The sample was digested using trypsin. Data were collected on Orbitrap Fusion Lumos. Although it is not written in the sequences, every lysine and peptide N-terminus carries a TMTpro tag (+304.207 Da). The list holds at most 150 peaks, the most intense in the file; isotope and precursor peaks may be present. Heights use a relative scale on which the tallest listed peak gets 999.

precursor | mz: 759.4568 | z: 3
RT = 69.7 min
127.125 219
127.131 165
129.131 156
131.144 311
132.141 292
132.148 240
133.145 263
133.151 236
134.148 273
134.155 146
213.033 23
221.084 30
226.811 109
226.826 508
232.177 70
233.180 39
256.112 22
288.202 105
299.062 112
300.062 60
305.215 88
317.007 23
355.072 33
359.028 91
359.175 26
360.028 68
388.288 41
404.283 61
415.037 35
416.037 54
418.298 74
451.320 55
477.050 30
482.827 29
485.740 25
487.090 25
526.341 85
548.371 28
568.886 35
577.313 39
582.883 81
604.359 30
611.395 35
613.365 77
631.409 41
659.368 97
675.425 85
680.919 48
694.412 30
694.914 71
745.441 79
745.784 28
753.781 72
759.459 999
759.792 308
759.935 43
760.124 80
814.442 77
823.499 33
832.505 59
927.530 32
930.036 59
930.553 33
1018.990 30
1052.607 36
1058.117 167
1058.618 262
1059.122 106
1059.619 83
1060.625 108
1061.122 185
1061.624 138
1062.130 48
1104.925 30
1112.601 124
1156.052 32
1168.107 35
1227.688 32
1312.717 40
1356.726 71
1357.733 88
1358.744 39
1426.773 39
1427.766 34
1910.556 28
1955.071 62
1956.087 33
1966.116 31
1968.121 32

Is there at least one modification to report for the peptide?
Yes, report deamidation on Q13.

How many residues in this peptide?
15 residues in total.

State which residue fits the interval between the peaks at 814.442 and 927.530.
It works out to 113.088, which fits leucine or isoleucine (L/I) (residue mass 113.084).

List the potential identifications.
IKNSIGQLSNPVQ(+0.98)IR
Assignment confidence: 98%
Other contenders: none

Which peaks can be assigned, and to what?
759.46 prec(3+), 131.14 reporter ion, 759.79 prec(3+) 13C, 132.14 reporter ion, 134.15 reporter ion, 133.15 reporter ion, 132.15 reporter ion, 133.15 reporter ion, 127.13 reporter ion, 127.13 reporter ion, 129.13 reporter ion, 134.16 reporter ion, 1112.60 y10, 288.20 y2, 305.22 cleaved tag, 526.34 b4(2+), 675.43 b7(2+), 582.88 b5(2+), 760.12 prec(3+) 13C2, 613.37 y5, 814.44 y7, 418.30 b1, 753.78 prec-NH3(3+), 930.04 y14(2+), 832.51 b10(2+), 1312.72 y12, 1426.77 y13, 611.40 b6(2+), 1427.77 y13 13C, 823.50 b10-H2O(2+), 930.55 b12(2+), 927.53 y8, 482.83 b3(2+)

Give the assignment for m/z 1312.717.
Peak m/z 1312.717 -> y12: the last 12 residues (SIGQLSNPVQIR), charge 1+.